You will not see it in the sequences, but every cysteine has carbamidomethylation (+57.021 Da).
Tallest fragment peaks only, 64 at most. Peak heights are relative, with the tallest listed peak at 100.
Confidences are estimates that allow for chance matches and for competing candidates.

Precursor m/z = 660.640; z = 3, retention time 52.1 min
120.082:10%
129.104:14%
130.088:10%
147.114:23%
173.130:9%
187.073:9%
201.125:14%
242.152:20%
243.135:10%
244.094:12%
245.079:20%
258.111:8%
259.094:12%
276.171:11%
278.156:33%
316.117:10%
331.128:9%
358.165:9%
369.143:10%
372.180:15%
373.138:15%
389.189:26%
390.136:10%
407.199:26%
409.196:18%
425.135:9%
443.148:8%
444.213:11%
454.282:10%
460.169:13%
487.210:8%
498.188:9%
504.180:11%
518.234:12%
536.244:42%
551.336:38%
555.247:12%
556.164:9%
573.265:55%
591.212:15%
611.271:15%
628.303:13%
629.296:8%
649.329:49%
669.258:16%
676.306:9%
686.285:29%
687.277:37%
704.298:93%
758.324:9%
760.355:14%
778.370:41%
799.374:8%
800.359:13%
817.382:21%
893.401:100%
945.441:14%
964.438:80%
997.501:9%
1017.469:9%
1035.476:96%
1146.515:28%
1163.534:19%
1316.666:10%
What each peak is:
  129.10 y1-H2O
  130.09 y1-NH3
  147.11 y1
  173.13 a2
  187.07 int. AD
  201.13 b2
  242.15 int. IQ
  243.14 int. EL
  244.09 int. NE
  245.08 int. DE
  258.11 int. AAD
  259.09 int. EE
  278.16 y2
  316.12 int. ADE
  331.13 int. SNE
  358.17 int. DEL
  372.18 int. ELE
  373.14 int. NEE
  389.19 y3-H2O
  390.14 int. EEM
  407.20 y3
  444.21 b4
  460.17 int. SNEE
  487.21 int. DELE
  504.18 int. NEEM
  518.23 y4-H2O
  536.24 y4
  555.25 b5-H2O
  573.27 y10-H2O++
  649.33 y5
  676.31 a6
  686.29 b6-H2O
  687.28 b6-NH3
  704.30 b6
  760.36 y6-H2O
  778.37 y6
  799.37 b7-H2O
  800.36 b7-NH3
  817.38 b7
  893.40 y7
  945.44 b8
  964.44 y8
  1017.47 y9-H2O
  1035.48 y9
  1146.52 y10-NH3
  1163.53 y10
Peptide candidates:
1. LSNEEMIQAADELEEMK [secure, 99%]
PTMs: none
Molecular formula: C81H134N20O33S2
Bond coverage: 13 of 16
Protein's organism: Homo sapiens
Order not shown by the fragments: L1-S2, N3-E4, E5-M6

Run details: The biological material was derived from Homo sapiens. Fragmentation by HCD.